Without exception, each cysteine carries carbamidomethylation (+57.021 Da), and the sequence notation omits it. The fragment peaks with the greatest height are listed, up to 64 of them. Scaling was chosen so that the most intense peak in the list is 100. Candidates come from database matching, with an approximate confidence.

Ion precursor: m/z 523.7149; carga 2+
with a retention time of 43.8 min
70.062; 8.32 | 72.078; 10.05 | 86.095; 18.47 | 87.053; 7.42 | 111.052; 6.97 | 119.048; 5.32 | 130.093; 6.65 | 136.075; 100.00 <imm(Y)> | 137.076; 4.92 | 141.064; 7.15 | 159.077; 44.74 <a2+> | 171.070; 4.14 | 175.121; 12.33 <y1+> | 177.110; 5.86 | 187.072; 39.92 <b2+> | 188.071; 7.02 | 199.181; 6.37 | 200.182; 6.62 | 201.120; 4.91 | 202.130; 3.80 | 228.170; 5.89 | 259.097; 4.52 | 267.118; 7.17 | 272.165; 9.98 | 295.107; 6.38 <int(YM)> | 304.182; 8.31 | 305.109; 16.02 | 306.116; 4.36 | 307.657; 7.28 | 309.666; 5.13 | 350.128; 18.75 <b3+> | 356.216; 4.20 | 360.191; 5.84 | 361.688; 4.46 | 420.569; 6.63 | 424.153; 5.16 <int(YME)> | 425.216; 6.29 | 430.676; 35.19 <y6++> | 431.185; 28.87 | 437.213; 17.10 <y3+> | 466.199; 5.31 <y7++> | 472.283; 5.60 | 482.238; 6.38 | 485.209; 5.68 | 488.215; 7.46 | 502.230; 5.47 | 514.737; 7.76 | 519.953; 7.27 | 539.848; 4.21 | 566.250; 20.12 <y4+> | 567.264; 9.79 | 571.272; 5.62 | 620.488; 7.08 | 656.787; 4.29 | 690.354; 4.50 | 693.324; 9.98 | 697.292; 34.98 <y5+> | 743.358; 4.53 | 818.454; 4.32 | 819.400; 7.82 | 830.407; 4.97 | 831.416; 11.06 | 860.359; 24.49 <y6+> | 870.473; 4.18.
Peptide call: DAYMEFDR
How sure: 0.99
Elemental formula: C45H63N11O16S | Theoretical neutral mass: 1045.4175 Da | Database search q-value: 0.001 | Protein match: Small ribosomal subunit protein uS9 (rps9P, I3R8A3) | Residues: 96-103 | Organism: Haloferax mediterranei

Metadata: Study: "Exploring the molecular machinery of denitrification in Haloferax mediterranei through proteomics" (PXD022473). Taxonomy: Haloferax mediterranei ATCC 33500. Experimental condition: strain: R-4 (ATCC 33500); material: membrane fraction (detergent micelles); genotype: wild type; treatment: anaerobic with 50 mM nitrate (denitrifying); time: 6 days anaerobic incubation; medium: 20% salt water with 0.5% yeast extract; extract: Triton X-100 solubilised membrane proteins; method: reversed-phase peptide LC, positive ESI QTOF, Auto MS/MS. Protein digestion was performed with trypsin. Fragmentation | CID.